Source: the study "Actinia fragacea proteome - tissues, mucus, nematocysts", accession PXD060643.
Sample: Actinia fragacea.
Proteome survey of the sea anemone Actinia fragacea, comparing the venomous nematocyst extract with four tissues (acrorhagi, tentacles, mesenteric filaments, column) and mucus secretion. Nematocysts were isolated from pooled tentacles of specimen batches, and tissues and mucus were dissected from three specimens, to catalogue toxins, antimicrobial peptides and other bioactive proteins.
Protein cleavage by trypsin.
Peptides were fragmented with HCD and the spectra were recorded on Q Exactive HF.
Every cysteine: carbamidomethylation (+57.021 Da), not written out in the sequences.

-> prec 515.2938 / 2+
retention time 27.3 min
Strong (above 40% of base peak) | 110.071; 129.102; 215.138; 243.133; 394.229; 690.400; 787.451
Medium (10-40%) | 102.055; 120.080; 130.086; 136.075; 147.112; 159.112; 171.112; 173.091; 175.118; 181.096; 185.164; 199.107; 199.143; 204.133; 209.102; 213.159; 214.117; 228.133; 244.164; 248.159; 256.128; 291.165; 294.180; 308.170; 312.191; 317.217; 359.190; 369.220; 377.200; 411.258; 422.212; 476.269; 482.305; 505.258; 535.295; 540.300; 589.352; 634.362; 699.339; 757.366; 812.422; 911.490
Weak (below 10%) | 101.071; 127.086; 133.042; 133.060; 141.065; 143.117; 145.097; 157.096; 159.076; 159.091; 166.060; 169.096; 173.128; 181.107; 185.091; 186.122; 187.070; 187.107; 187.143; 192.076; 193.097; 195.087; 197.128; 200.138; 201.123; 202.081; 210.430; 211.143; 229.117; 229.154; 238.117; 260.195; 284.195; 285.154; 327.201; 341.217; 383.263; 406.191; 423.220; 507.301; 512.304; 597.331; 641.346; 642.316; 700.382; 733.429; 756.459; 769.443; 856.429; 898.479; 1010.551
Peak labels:
147.11 → y1 +K
248.16 → y2 +T
377.20 → y3 +E
476.27 → y4 +V
589.35 → y5 +I
690.40 → y6 +T
787.45 → y7 +P
394.23 → y7²⁺
243.13 → b2 +IE
129.10 → y1-H2O
130.09 → y1-NH3
359.19 → y3-H2O
769.44 → y7-H2O
898.48 → y8-H2O
423.22 → b4-H2O
215.14 → a2
312.19 → a3
411.26 → internal-PTIV
540.30 → internal-PTIVE
641.35 → internal-PTIVET
102.06 → immonium E
First choice: IEPTIVETK
Probability: 99%
Calculated monoisotopic mass: 1028.5754 Da
Explained intensity: 45%
Bonds covered: 7 of 8
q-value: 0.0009
Protein: Multifunctional fusion protein (LOC116293545, A0A6P8HW32)
Protein positions: 420-428
Observed mass: 1028.573 Da